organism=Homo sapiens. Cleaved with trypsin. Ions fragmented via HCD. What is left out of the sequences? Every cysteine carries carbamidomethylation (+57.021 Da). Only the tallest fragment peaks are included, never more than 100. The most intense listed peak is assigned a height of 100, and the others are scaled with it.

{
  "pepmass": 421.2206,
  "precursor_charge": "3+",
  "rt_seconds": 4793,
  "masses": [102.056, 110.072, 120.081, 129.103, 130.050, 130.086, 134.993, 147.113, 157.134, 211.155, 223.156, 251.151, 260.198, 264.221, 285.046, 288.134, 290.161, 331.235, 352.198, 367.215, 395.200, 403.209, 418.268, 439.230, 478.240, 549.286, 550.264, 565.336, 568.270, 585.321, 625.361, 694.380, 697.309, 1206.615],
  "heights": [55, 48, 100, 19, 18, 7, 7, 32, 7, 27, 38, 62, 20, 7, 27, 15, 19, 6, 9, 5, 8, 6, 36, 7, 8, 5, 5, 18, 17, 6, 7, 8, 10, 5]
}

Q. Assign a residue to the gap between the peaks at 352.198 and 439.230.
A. Delta = 87.032; match: serine (S) (residue mass 87.032).

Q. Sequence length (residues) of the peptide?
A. 11 residues in total.

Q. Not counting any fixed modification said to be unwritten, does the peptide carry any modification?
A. No.

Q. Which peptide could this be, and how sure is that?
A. HITSEEFSALK 99%

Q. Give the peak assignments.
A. 120.081 -> Imm-F, 251.151 -> b2, 102.056 -> Imm-E, 110.072 -> Imm-H, 223.156 -> a2, 418.268 -> y4, 147.113 -> y1, 260.198 -> y2, 129.103 -> y1-H2O, 565.336 -> y5, 568.270 -> b5, 352.198 -> b3, 694.380 -> y6, 439.230 -> b4, 130.086 -> y1-NH3, 331.235 -> y3, 403.209 -> y7-H2O^2, 550.264 -> b5-H2O

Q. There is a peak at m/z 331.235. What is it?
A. The peak at m/z 331.235 is y3: the last 3 residues (ALK), charge 1+.

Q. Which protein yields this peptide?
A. Phosphatidylinositol-3,5-bisphosphate 3-phosphatase MTMR14 (MTMR14, Q8NCE2), residues 399 to 409.

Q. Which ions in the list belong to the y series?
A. y1, y2, y3, y4, y5 and y6.

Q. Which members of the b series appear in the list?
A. b2, b3, b4 and b5.